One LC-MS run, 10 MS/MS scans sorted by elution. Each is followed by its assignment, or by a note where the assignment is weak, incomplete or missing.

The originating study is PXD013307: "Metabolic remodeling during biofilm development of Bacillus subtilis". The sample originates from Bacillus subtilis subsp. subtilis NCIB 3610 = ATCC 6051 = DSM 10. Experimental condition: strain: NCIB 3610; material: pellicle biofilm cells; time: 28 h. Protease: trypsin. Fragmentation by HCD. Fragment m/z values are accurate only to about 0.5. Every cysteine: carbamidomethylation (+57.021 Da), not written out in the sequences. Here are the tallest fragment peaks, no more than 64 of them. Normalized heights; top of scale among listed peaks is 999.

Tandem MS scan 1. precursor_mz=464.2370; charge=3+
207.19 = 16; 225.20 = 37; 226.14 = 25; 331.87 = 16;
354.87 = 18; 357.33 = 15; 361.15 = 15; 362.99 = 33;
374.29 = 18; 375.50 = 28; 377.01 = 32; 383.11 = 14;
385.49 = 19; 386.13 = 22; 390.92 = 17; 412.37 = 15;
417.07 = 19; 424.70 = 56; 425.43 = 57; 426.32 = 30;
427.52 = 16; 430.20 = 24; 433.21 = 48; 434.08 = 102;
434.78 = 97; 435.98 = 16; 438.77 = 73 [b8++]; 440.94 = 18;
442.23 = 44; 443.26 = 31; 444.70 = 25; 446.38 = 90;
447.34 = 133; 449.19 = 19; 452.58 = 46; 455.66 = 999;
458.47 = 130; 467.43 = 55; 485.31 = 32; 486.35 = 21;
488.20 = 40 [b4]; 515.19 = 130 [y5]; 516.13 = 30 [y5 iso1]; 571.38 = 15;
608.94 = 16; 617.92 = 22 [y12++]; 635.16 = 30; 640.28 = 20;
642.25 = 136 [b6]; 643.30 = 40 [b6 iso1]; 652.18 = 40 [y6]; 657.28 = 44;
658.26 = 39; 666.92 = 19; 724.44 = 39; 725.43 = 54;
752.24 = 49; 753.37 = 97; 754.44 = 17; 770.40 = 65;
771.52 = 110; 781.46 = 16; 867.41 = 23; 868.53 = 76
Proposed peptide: RPYAPGPHGPGQ(deam)R 95%
Chemical formula: C61H91N21O17
Intensity explained: 14%
Residues the ladder does not order: P2-A4, P5-G6, G9-R13

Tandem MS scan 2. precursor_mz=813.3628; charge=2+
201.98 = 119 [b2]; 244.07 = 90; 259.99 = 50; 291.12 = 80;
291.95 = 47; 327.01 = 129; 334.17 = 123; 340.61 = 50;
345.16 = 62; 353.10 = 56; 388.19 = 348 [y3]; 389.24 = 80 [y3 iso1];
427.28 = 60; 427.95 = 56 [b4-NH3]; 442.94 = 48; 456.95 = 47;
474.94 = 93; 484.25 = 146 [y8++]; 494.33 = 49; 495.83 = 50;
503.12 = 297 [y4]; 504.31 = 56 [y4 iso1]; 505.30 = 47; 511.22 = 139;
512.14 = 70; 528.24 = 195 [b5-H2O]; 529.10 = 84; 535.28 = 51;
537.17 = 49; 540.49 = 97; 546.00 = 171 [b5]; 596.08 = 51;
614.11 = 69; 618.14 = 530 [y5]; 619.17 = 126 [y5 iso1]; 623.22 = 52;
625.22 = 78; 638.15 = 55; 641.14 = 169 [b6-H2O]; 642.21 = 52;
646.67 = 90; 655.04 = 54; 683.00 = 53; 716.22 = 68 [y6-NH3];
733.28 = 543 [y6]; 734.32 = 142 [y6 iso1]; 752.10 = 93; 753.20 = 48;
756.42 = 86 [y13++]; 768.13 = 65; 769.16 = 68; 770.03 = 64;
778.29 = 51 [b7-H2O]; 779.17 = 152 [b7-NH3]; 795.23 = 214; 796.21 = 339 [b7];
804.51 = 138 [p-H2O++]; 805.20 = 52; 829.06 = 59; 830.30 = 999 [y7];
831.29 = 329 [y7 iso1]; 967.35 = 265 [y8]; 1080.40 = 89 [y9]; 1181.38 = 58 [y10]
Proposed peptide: NSDQTIHPN(deam)DDVNR 80% / NSDQTIHPNDDVN(deam)R 10%
Localization is not certain.

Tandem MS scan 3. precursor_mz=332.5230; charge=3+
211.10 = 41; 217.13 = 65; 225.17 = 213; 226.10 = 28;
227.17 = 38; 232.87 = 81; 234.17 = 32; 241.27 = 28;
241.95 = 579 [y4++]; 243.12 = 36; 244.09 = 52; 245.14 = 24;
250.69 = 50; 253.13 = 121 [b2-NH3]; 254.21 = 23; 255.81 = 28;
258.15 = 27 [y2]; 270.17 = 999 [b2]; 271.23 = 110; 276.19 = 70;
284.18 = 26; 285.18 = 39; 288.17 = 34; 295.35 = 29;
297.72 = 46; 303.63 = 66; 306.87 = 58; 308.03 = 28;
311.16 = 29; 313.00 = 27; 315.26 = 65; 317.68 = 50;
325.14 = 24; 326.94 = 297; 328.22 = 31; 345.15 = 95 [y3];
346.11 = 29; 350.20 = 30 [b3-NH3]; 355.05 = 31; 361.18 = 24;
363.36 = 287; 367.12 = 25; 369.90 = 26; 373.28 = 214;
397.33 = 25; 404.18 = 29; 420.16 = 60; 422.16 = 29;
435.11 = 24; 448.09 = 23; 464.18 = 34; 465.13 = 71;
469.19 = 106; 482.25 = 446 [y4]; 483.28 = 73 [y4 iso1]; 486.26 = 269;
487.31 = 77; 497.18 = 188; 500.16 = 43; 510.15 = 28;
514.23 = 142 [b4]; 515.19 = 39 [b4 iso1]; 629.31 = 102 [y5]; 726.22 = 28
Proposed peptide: RLPFHST(-h2o)R 65% / RLPFHS(-h2o)TR 20%
Localization is not certain.

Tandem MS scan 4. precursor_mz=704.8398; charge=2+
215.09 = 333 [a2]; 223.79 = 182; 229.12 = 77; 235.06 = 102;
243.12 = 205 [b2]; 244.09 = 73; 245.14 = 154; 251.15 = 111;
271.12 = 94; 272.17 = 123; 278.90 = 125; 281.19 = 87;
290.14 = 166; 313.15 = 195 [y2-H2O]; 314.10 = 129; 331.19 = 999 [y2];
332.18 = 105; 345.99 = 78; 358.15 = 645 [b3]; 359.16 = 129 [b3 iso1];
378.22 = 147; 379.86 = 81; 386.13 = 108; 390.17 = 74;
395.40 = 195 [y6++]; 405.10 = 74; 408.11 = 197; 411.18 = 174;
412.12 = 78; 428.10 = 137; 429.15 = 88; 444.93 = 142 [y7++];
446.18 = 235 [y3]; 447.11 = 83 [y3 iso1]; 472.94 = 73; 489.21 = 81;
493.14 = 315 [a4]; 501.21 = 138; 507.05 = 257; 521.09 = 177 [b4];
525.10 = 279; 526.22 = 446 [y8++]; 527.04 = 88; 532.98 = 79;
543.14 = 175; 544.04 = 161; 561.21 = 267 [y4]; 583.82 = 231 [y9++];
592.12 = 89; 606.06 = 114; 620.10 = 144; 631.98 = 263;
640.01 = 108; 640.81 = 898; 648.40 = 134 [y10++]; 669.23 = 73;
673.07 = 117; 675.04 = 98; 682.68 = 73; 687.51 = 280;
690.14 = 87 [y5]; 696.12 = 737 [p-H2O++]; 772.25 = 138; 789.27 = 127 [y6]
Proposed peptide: IEDYVVEN(deam)DRR 98%
Chemical formula: C59H93N17O23
Intensity explained: 47%
Residues the ladder does not order: none

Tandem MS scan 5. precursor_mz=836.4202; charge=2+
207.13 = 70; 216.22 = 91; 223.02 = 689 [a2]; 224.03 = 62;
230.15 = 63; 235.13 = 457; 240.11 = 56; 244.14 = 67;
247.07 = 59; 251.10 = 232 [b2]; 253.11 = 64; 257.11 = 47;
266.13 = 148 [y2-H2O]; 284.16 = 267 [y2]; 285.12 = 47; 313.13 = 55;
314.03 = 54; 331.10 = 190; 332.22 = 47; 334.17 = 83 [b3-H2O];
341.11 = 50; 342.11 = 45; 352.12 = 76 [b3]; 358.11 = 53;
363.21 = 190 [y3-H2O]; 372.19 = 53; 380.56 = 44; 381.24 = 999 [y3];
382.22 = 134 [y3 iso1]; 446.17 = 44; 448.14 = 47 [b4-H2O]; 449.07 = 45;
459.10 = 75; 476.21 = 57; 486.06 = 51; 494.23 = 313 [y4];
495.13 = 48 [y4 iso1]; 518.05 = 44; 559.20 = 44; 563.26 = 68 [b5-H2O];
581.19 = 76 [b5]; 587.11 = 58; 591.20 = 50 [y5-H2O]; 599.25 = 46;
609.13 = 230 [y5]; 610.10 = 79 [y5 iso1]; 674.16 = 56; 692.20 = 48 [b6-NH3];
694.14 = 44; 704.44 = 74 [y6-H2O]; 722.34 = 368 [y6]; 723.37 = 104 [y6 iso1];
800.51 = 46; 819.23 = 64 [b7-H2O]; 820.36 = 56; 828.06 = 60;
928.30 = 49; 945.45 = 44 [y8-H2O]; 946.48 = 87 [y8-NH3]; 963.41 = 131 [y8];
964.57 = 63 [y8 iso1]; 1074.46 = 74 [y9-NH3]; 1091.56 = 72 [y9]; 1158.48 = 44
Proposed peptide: SYTNDQQILDLPHK 99%
Chemical formula: C73H114N20O25
Intensity explained: 66%
Cleavage: one end was not made by the enzyme
Residues the ladder does not order: S1-Y2, N4-D5, Q7-I8, H13-K14

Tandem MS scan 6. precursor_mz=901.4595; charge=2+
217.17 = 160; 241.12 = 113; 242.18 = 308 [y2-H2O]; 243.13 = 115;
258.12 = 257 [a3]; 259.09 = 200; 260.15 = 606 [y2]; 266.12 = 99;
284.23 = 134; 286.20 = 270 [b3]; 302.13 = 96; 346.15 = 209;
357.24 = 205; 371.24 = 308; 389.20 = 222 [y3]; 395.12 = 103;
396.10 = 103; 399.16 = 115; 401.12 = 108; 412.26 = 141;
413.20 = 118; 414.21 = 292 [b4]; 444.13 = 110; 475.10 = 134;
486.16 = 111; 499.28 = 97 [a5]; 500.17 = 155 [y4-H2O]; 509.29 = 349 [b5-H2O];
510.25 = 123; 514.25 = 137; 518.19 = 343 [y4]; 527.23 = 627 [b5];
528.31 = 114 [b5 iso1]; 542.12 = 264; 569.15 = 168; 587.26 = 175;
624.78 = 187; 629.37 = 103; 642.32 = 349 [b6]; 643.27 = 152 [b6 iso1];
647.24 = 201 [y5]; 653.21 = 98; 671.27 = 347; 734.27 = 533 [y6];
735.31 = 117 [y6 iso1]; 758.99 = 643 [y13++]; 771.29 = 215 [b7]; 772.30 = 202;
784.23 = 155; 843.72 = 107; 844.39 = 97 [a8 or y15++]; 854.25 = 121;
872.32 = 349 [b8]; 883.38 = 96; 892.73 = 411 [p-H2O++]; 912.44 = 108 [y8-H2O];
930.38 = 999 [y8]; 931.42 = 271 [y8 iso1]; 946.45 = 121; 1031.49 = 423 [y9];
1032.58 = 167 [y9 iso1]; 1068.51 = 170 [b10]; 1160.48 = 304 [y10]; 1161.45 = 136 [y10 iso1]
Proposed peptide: N(deam)GIKLDETPVSEEELK 95%
Chemical formula: C77H128N18O31
Intensity explained: 65%
Residues the ladder does not order: N1-I3, P9-V10, L15-K16

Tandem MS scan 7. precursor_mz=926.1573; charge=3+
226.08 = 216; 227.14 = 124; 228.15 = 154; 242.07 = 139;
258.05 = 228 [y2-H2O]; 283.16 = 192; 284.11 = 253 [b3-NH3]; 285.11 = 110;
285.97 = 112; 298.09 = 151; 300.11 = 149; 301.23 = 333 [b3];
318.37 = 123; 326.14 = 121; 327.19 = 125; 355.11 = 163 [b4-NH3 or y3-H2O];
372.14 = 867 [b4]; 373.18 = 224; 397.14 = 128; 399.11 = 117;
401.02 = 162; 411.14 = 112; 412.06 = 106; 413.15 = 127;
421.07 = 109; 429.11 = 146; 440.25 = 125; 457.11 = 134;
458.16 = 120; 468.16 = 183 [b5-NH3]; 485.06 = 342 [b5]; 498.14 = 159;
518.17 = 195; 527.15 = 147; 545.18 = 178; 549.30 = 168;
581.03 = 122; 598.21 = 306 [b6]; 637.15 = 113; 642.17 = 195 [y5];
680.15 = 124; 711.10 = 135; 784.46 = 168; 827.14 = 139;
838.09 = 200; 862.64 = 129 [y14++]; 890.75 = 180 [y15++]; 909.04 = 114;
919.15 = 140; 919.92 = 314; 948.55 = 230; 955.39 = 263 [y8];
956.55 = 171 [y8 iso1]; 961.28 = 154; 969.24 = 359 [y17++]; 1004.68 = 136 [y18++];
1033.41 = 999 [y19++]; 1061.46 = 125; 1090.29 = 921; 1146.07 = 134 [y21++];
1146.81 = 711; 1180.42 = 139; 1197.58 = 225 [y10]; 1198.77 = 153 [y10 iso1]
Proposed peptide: NADAILLGAVGGPKWDQNPSELRPEK selected as M+1 95%
Chemical formula: C122H195N35O39
Intensity explained: 41%
Residues the ladder does not order: N1-D3, V10-G11, P13-D16, Q17-N18, P19-E21, L22-K26

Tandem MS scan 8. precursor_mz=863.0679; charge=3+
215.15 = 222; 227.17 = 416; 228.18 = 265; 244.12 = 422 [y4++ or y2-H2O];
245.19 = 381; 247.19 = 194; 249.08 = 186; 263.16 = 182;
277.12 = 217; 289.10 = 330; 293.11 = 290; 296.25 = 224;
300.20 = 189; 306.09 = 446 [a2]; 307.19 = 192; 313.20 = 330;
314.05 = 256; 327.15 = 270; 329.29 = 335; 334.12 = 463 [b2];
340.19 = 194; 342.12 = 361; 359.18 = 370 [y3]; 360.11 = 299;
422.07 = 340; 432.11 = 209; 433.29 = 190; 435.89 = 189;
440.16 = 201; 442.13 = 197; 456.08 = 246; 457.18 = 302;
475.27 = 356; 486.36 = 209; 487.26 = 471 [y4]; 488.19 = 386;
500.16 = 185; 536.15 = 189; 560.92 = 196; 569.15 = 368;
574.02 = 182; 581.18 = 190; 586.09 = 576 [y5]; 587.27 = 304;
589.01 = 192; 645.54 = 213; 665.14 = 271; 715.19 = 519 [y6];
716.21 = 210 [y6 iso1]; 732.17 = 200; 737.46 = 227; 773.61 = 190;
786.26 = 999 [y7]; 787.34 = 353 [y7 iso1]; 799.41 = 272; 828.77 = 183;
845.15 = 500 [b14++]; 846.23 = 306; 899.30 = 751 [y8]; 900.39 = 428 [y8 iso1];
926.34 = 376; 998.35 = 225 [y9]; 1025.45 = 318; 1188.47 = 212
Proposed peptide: WFVKPNDEVDEDDVLAEVQN(-nh3)DK 55%

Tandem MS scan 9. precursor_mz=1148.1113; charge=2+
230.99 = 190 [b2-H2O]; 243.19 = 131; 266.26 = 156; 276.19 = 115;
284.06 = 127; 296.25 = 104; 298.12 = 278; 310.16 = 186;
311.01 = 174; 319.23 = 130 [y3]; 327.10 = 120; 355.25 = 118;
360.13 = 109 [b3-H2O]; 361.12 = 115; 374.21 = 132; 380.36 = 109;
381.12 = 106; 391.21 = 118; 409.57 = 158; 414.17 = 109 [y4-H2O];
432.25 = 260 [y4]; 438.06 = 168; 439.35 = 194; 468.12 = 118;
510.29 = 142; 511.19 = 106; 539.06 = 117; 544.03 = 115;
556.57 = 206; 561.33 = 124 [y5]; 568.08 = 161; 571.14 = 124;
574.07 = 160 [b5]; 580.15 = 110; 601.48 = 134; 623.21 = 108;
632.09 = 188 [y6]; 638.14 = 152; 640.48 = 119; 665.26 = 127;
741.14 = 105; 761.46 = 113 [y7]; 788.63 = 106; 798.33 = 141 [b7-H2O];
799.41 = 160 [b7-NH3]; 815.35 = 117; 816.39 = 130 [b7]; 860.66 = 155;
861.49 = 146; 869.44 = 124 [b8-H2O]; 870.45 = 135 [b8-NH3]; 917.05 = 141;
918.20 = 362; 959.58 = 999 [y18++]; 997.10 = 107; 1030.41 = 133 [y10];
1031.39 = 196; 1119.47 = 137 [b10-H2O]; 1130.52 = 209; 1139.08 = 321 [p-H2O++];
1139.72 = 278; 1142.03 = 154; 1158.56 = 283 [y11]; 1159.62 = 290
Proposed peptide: FTEPVIQ(deam)ALHQLGVEAELSGR 55% / FTEPVIQALHQ(deam)LGVEAELSGR 25% / FTEPVIQALHQLGVEAELSGR selected as M+1 10%
The 1 Da shift has two readings: isotope or deamidation.

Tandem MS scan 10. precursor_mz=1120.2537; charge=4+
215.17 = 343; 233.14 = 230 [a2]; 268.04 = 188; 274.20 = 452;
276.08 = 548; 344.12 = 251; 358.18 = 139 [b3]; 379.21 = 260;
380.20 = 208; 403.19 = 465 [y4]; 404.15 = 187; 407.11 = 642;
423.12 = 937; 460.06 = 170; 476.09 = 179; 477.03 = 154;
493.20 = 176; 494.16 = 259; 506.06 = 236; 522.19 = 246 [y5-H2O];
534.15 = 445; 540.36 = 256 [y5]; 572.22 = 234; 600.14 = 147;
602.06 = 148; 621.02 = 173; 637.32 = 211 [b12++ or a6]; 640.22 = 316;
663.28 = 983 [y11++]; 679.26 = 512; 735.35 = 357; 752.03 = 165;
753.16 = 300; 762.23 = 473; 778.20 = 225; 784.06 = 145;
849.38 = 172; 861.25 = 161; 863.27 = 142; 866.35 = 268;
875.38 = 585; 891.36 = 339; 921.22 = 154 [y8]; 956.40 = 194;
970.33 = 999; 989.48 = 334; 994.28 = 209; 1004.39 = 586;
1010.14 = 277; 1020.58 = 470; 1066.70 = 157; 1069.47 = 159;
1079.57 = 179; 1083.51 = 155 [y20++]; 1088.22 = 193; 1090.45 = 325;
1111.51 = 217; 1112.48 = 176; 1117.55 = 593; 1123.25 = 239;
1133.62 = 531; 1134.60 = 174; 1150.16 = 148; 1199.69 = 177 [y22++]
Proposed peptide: IFPAVHYSMGGLWVDYDQMTNIPGLFAAGECDYSMHGGNR selected as M+1 55% / IFPAVHYSMGGLWVDYDQMTN(deam)IPGLFAAGECDYSMHGGNR 25% / IFPAVHYSMGGLWVDYDQ(deam)MTNIPGLFAAGECDYSMHGGNR 10%
The 1 Da shift has two readings: isotope or deamidation.